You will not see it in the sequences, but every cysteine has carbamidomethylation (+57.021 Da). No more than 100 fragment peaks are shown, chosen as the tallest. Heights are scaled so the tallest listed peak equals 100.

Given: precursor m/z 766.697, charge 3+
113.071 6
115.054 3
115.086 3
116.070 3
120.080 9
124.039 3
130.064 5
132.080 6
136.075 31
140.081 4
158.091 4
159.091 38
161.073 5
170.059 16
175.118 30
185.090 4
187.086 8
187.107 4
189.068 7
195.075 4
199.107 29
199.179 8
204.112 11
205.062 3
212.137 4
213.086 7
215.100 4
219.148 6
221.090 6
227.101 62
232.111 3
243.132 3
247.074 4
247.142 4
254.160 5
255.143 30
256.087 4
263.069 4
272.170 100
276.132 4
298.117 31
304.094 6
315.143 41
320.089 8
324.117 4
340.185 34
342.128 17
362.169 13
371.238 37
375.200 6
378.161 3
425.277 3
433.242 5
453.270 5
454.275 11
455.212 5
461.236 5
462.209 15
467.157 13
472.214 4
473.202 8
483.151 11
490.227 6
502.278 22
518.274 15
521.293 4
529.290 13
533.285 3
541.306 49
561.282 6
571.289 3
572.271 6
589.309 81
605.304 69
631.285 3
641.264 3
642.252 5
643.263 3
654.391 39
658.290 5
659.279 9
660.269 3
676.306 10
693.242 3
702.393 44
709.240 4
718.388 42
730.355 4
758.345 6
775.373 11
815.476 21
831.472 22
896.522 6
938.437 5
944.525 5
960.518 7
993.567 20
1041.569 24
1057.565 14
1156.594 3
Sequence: WQFVDVYGM(ox)DPELLSMVPR 0.95
Molecular formula: C105H156N24O30S2
Monoisotopic mass: 2297.0861 Da
Explained intensity: 64%
Cleavages seen: 16 of 18
Species: Homo sapiens
Measured neutral mass: 2297.069 Da
Annotation:
ion	m/z
immonium F	120.080
immonium Y	136.075
y1-NH3	158.091
immonium W	159.091
y1	175.118
int. DP-CO	185.090
int. VD-CO	187.107
int. PE-CO	199.107
int. GM(ox)	205.062
int. DP	213.086
int. VD	215.100
int. FV-CO	219.148
int. YG	221.090
int. PE	227.101
y4-NH3++	243.132
int. FV	247.142
y2-H2O	254.160
y2-NH3	255.143
int. M(ox)D	263.069
y2	272.170
int. QF	276.132
b2-NH3	298.117
b2	315.143
int. GM(ox)D	320.089
int. DPE-H2O	324.117
int. PEL	340.185
int. DPE	342.128
int. FVD	362.169
y3	371.238
int. QFV	375.200
int. DVY	378.161
int. PELL	453.270
int. DPEL	455.212
int. FVDV	461.236
b3	462.209
int. YGM(ox)D	483.151
int. QFVD	490.227
y4	502.278
y9++	521.293
a4	533.285
b4	561.282
y5	589.309
b5-H2O	658.290
b5-NH3	659.279
b5	676.306
y6	702.393
b6-NH3	758.345
b6	775.373
y7	815.476
b7	938.437
y8	944.525
y9	1041.569
y10	1156.594

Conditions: Sample source (organism): Homo sapiens. Spectra were acquired by HCD fragmentation.